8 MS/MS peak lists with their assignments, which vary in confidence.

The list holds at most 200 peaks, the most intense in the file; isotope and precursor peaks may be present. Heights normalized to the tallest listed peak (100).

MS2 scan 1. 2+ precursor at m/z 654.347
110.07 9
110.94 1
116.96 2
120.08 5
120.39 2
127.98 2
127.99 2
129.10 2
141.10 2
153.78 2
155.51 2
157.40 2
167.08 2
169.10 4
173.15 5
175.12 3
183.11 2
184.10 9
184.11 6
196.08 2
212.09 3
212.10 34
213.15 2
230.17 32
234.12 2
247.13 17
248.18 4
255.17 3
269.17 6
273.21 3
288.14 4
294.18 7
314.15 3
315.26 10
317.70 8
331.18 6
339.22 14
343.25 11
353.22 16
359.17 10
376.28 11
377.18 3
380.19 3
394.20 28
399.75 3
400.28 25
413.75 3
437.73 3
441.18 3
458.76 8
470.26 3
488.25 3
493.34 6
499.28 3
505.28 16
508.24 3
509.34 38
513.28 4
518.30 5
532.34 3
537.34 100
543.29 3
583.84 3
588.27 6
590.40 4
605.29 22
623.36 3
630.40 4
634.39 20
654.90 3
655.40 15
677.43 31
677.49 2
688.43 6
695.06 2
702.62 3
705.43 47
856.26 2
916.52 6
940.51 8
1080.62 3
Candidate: unidentified

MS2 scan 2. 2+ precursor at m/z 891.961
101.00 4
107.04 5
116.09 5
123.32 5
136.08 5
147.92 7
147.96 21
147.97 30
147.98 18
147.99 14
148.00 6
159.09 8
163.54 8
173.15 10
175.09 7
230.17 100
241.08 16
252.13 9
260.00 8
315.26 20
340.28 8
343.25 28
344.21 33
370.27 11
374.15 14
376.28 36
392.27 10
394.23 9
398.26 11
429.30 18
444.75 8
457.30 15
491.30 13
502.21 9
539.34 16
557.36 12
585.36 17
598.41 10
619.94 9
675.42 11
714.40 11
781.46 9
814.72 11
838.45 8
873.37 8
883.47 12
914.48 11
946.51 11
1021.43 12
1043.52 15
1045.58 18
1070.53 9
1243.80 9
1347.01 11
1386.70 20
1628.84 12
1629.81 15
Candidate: unidentified

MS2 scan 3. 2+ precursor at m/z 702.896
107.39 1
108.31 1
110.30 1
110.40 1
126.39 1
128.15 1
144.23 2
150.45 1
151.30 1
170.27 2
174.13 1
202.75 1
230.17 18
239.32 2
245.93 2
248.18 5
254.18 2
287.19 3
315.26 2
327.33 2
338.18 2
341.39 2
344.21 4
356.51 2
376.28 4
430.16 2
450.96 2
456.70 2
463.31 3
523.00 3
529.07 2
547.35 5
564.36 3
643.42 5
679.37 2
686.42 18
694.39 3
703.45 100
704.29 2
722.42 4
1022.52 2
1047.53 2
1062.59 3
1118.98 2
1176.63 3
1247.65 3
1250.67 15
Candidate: (+229.16)-GGPGGQSATSK(+229.16) (confidence 0.90)
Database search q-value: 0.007
Peak assignments: 230.17 = tag ion, 287.19 = b1, 344.21 = b2, 376.28 = y1, 463.31 = y2, 564.36 = y3, 722.42 = y5

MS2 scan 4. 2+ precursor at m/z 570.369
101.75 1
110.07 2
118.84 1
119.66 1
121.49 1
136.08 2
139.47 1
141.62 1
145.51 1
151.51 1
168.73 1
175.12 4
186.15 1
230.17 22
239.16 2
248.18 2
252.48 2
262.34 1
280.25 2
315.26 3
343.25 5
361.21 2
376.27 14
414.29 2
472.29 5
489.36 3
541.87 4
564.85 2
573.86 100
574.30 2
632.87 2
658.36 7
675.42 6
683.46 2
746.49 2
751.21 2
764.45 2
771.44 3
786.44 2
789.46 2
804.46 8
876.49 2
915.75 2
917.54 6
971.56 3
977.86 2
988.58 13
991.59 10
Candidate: unknown

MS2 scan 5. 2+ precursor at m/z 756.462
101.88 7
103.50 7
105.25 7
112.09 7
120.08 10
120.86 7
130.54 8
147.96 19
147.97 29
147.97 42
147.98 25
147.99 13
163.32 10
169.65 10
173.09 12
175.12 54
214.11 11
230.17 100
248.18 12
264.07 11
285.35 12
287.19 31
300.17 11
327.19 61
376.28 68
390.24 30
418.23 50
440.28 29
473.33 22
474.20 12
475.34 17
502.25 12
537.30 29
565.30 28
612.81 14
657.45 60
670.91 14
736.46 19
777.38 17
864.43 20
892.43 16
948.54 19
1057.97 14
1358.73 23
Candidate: no confident match

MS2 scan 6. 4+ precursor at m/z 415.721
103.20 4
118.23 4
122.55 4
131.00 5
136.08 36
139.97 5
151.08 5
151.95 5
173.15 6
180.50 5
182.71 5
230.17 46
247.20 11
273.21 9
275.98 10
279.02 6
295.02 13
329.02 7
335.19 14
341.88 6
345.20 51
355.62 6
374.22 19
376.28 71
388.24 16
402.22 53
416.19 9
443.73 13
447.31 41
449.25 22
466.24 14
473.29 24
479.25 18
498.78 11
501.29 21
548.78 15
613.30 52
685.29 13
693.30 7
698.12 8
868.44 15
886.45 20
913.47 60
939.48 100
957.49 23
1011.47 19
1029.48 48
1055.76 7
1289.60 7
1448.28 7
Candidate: none found

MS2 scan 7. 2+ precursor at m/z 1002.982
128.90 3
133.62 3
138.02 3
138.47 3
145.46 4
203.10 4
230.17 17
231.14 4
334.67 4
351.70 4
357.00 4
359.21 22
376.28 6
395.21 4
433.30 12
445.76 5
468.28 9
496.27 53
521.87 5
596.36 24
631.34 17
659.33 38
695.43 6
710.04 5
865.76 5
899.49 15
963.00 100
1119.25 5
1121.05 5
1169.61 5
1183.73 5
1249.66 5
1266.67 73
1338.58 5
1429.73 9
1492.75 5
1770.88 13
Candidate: none found

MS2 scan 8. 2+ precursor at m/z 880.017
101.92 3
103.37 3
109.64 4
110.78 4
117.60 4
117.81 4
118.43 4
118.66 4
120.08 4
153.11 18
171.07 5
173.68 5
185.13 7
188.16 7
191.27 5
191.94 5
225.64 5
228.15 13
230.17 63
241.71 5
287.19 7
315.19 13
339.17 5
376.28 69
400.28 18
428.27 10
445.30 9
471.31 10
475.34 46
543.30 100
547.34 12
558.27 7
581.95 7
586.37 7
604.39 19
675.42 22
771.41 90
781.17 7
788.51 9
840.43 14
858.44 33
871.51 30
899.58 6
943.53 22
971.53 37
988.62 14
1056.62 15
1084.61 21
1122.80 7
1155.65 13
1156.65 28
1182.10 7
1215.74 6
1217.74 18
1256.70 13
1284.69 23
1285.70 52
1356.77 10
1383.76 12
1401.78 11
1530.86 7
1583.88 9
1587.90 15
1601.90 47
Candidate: not identified

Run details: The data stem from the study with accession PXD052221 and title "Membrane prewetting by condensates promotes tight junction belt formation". Organism of origin: Canis lupus familiaris. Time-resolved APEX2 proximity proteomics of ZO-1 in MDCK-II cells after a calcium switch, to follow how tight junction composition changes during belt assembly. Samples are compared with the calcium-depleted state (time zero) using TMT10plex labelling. APEX2 biotin-phenol labelling, SP3 digestion with trypsin, TMT10plex labelling, high-pH fractionation into 6 fractions, nanoLC on Orbitrap Fusion Lumos, data-dependent acquisition. Enzyme used for proteolysis: trypsin. Tandem mass spectra were obtained on Orbitrap Fusion Lumos.